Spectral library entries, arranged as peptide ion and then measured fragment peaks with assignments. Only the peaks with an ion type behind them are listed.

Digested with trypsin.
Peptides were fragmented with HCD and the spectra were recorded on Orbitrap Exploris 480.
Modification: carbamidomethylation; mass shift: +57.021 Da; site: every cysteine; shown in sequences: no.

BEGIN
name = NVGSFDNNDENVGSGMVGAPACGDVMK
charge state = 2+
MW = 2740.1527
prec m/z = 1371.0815
|m/z|intensity|ion|
|-----|-----|-----|
|214.119|5|b2|
|271.141|2|b3|
|278.154|4|y2|
|358.172|2|b4|
|377.222|4|y3|
|492.250|2|y4|
|501.177|7|internal-PACGD|
|549.271|8|y5|
|600.247|5|internal-PACGDV|
|603.241|2|b6-NH3|
|709.301|12|y6|
|734.312|2|b7|
|780.338|4|y7|
|831.326|2|b8-NH3|
|848.353|2|b8|
|859.382|2|y8-H2O|
|877.391|100|y8|
|946.357|2|b9-NH3|
|948.428|12|y9|
|963.382|2|b9|
|1005.450|52|y10|
|1074.413|3|b10-H2O|
|1075.397|6|b10-NH3|
|1092.425|6|b10|
|1104.518|17|y11|
|1188.459|2|b11-H2O|
|1189.442|4|b11-NH3|
|1206.466|4|b11|
|1235.558|5|y12|
|1287.524|3|b12-H2O|
|1288.509|8|b12-NH3|
|1292.582|14|y13|
|1305.536|9|b12|
|1345.532|2|b13-NH3|
|1379.613|9|y14|
|1418.626|2|y15-H2O|
|1436.635|42|y15|
|1535.704|10|y16|
|1649.746|7|y17|
|1719.705|2|b17-NH3|
|1736.720|2|b17|
|1778.794|5|y18|
|1847.752|4|b19-NH3|
|1864.774|3|b19|
|1893.809|5|y19|
END
Estimated probability: 99%